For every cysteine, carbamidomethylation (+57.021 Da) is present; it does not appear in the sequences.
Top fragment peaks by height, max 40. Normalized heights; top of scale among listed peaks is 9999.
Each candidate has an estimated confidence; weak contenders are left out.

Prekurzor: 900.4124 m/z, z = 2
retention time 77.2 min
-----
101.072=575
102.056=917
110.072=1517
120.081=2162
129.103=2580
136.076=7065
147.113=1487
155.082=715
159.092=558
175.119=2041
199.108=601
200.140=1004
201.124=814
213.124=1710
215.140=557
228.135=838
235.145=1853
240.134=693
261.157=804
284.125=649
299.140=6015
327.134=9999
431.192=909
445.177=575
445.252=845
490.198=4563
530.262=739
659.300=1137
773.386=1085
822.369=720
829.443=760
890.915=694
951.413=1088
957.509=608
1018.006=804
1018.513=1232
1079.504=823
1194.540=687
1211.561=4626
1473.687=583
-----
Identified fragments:
* 102.056 = Imm-E
* 120.081 = Imm-F
* 136.076 = Imm-Y
* 261.157 = y2
* 284.125 = internal PAD
* 299.140 = a2
* 327.134 = b2
* 431.192 = internal PADF
* 490.198 = b3
* 530.262 = internal PADFV
* 659.300 = internal PADFVE
* 1194.540 = y10-NH3
* 1211.561 = y10
* 1473.687 = y12
First choice: YYYVPADFVEYEKN [good]
Modifications: none | Elemental formula: C87H114N16O26 | Error: +0.7 ppm | Matched intensity: 60% | Organism: Homo sapiens | Residues the ladder does not order: P5-E12, K13-N14

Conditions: The sample was sourced from Homo sapiens. Experimental condition: material: bladder tissue; method: LC-MS/MS, Q Exactive HF. Fragmentation type: HCD.